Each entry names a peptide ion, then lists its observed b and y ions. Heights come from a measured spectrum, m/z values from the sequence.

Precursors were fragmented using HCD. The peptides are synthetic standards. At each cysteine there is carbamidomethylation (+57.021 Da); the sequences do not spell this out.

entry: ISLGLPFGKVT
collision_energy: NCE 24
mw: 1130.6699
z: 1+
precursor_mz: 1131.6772
moz: [347.23,371.23,404.25,484.31,581.37,648.37,728.43,761.46,785.46,818.48,913.55,931.56,1012.62,1018.59]
intensity: [20,40,40,30,20,1000,60,50,60,90,260,90,750,40]
annotation: ["y3","b4","y4","b5","b6","y6","b7","y7","b8","y8","b9","y9","b10","y10"]

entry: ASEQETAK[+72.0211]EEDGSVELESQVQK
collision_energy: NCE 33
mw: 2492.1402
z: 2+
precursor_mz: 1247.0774
moz: [147.11,275.17,374.24,589.33,718.37,831.46,960.50,1318.65,1447.69]
intensity: [237,304,308,914,449,694,451,1000,344]
annotation: ["y1","y2","y3","y5","y6","y7","y8","y12","y13"]

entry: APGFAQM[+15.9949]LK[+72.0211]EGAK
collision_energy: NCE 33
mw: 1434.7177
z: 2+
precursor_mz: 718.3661
moz: [147.11,169.10,218.15,226.12,275.17,373.19,404.21,444.22,496.76,572.28,604.33,605.81,634.32,682.85,717.41,832.40,864.45,992.51,1063.55,1161.56,1210.61,1218.58,1267.64,1364.69]
intensity: [413,403,189,559,517,673,481,165,35,108,501,54,49,1000,410,73,364,426,690,39,178,62,584,41]
annotation: ["y1","b2","y2","b3","y3","b4","y4","b5","y8^2","b6","y5","y10^2","y11^2","y12^2","y6","b8","y7","y8","y9","b10","y10","b11","y11","y12"]

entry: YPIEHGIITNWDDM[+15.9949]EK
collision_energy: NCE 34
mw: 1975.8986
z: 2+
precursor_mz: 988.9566
moz: [147.11,261.12,276.16,374.21,423.19,503.25,538.22,653.24,697.33,737.84,839.32,907.42,923.50,1024.55,1054.41,1138.59,1439.70,1554.72]
intensity: [470,670,333,282,531,404,487,273,184,482,184,163,1000,175,254,633,383,479]
annotation: ["y1","b2","y2","b3","y3","b4","y4","y5","b6","y12^2","y6","y15^2","b8","b9","y8","b10","b12","b13"]

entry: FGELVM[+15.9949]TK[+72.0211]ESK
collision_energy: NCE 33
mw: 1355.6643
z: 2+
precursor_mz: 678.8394
moz: [147.11,205.10,234.14,334.14,363.19,447.22,455.73,512.27,546.29,563.30,664.35,794.38,811.39,910.46,994.49,1023.54,1152.58,1209.60]
intensity: [144,690,220,1000,104,274,88,26,39,218,441,18,904,732,16,384,110,223]
annotation: ["y1","b2","y2","b3","y3","b4","y7^2","y8^2","b5","y4","y5","b7","y6","y7","b8","y8","y9","y10"]

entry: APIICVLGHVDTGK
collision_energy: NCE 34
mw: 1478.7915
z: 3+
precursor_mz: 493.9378
moz: [147.11,169.10,204.13,282.18,305.18,328.67,357.18,395.27,413.72,420.21,463.26,519.28,543.27,599.82,656.34,704.88,713.36,826.44,925.51,1085.54,1198.62]
intensity: [216,741,233,366,637,191,121,101,146,411,107,384,605,373,305,45,1000,910,604,648,98]
annotation: ["y1","b2","y2","b3","y3","y6^2","y7^2","b4","y8^2","y4","y9^2","y5","y10^2","y11^2","y6","y13^2","y7","y8","y9","y10","y11"]

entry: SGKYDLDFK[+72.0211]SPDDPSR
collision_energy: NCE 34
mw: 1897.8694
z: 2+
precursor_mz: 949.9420
moz: [175.12,273.16,359.20,436.22,474.23,551.25,686.31,773.34,973.46,1120.53,1126.54,1235.55,1348.64,1463.66,1626.73]
intensity: [293,127,1000,163,163,113,128,199,129,282,63,215,139,210,191]
annotation: ["y1","b3","y3","b4","y4","b5","y6","y7","y8","y9","b9","y10","y11","y12","y13"]